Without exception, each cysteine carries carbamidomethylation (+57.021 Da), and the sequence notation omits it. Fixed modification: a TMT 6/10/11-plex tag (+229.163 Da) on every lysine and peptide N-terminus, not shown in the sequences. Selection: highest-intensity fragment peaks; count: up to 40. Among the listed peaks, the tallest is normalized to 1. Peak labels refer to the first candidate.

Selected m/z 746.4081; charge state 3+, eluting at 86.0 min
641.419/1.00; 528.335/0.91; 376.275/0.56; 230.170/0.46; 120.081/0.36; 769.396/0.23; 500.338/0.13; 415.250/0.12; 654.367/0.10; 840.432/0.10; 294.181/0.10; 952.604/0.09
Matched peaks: 376.275 is y1 +K | 654.367 is y3 +YD | 769.396 is y4 +D | 840.432 is y5 +A | 415.250 is b2 +QG | 528.335 is b3 +L | 641.419 is b4 +L | 952.604 is b7 +PLT | 500.338 is a3 | 120.081 is imm F | 230.170 is tag ion
Best match: QGLLPLTFSNPADYDK
Confidence: 99%
Close rivals: none close
PTMs: only the fixed ones; Error: -5.4 ppm; Explained intensity: 98%; Bond coverage: 8 of 15; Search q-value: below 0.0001; Observed mass: 2236.202 Da; Order taken from the database: Q1-G2, P5-T7, F8-P11, Y14-D15

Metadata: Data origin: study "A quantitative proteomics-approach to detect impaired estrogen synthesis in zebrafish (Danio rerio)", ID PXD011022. This sample is of Danio rerio origin. Conditions of this sample: material: testis; time: 21 days exposure. The protease here was trypsin. Spectrometer: Q Exactive.